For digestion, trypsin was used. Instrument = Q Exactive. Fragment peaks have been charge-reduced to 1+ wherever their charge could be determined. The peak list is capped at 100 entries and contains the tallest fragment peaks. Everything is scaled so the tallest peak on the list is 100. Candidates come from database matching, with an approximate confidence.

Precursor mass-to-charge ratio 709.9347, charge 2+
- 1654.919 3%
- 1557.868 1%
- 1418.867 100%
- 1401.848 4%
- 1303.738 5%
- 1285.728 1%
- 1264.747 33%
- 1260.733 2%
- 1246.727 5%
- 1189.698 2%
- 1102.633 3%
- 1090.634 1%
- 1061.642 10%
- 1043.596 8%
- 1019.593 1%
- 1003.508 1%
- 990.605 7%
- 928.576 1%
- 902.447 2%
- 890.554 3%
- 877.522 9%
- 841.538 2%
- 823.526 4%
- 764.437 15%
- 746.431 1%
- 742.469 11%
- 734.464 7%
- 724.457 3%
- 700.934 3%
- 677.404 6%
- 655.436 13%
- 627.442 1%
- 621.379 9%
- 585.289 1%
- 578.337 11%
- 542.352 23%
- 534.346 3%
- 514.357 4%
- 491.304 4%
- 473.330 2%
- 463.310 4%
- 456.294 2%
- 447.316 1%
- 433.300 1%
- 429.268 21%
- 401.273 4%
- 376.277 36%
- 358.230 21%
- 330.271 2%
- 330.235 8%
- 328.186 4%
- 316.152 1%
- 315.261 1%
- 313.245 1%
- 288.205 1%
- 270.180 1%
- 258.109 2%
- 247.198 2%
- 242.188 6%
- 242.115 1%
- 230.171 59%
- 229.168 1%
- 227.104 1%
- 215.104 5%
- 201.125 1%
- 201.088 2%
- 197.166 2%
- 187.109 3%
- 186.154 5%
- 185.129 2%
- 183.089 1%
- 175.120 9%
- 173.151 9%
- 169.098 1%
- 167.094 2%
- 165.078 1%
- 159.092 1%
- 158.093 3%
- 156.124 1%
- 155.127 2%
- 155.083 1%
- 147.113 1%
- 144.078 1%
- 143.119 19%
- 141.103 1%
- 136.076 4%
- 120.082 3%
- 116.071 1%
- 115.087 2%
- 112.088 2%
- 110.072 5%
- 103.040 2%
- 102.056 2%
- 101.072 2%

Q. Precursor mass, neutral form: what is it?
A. The expression (m/z − 1.00728) × 2 evaluates to 1417.855 Da.

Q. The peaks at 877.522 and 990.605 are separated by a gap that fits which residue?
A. Here the gap is 113.083, a match for leucine or isoleucine (L/I) with its residue mass of 113.084.

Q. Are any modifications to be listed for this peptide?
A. Yes, record a TMT 6/10/11-plex tag on the N-terminus and a TMT 6/10/11-plex tag on K9.

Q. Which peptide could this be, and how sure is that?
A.
1. (tmt)-QALLSVSDK(tmt), confident

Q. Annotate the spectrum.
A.
y1 +K(tmt)	376.277
y2 +D	491.304
y3 +S	578.337
y4 +V	677.404
y5 +S	764.437
y6 +L	877.522
y7 +L	990.605
y8 +A	1061.642
b1 +(tmt)-Q	358.230
b2 +A	429.268
b3 +L	542.352
b4 +L	655.436
b5 +S	742.469
b6 +V	841.538
b7 +S	928.576
b8 +D	1043.596
y5-18	746.431
b5-18	724.457
b6-18	823.526
a1	330.235
a2	401.273
a3	514.357
a4	627.442
prec-18^2	700.934
prec	1418.867
immonium Q	101.072
cleaved tag	230.171

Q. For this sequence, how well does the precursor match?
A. We calculate m/z 709.9346, so the error is +0.2 ppm.

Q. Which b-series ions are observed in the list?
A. b1, b2, b3, b4, b5, b6, b7 and b8.

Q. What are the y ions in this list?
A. y1, y2, y3, y4, y5, y6, y7 and y8.

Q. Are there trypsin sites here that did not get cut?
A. None.